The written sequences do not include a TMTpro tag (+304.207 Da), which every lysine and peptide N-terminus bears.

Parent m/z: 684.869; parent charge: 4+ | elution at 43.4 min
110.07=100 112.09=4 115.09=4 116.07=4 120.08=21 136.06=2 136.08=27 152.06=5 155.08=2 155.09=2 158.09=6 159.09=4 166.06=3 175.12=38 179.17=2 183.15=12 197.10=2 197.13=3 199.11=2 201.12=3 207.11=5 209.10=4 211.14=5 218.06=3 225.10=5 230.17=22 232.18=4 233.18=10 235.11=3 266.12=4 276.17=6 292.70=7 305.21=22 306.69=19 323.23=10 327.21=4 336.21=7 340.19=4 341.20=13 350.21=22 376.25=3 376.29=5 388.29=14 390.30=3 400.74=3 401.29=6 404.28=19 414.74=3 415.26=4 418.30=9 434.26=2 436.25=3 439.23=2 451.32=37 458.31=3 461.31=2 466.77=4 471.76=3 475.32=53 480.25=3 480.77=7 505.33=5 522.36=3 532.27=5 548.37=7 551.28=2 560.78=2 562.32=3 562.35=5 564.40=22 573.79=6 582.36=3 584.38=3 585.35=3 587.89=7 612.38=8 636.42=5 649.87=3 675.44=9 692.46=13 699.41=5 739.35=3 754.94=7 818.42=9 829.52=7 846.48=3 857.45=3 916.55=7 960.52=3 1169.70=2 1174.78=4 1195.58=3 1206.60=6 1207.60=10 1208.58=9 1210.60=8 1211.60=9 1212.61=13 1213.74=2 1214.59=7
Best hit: VAHSFNCTPIEGM[Oxidation]LSHQLK
Certainty: 0.99
Alternatives: none in contention
Chemical formula: C108[13C]14H196N28[15N]4O34S2
Calculated monoisotopic mass: 2735.4384 Da
Share of listed intensity explained: 56%
Bond coverage: 12 of 18
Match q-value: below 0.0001
Protein's organism: Homo sapiens
Stretches of unproven order: T8-L14
What each peak is: y1 = 451.32, y2 = 564.40, y3 = 692.46, y4 = 829.52, y4^2 = 415.26, y5 = 916.55, b1 = 404.28, b2 = 475.32, b3 = 612.38, b3^2 = 306.69, b4 = 699.41, b4^2 = 350.21, b5 = 846.48, b6 = 960.52, b6^2 = 480.77, b7^2 = 532.27, y3-NH3 = 675.44, y8-CH4SO = 1169.70, b4-H2O^2 = 341.20, b5-H2O^2 = 414.74, b6-H2O^2 = 471.76, b8-H2O^2 = 573.79, a1 = 376.29, a3 = 584.38, PI-CO internal = 183.15, HS-CO internal = 197.10, TP internal = 199.11, LS internal = 201.12, SF-CO internal = 207.11, AH internal = 209.10, PI internal = 211.14, NC internal = 218.06, HS internal = 225.10, SF internal = 235.11, HQ internal = 266.12, PIE internal = 340.19, immonium H = 110.07, immonium F = 120.08, intact tag = 305.21

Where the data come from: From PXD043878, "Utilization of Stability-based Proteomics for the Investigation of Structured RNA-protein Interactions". Sampled organism(s): Homo sapiens. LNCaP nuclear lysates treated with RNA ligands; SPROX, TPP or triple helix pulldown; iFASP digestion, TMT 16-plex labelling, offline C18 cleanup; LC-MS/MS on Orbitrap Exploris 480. Experimental condition: strain: LNCaP; material: nuclear lysate. Proteolysis was carried out with trypsin. Fragmentation: HCD; instrument: Orbitrap Exploris 480.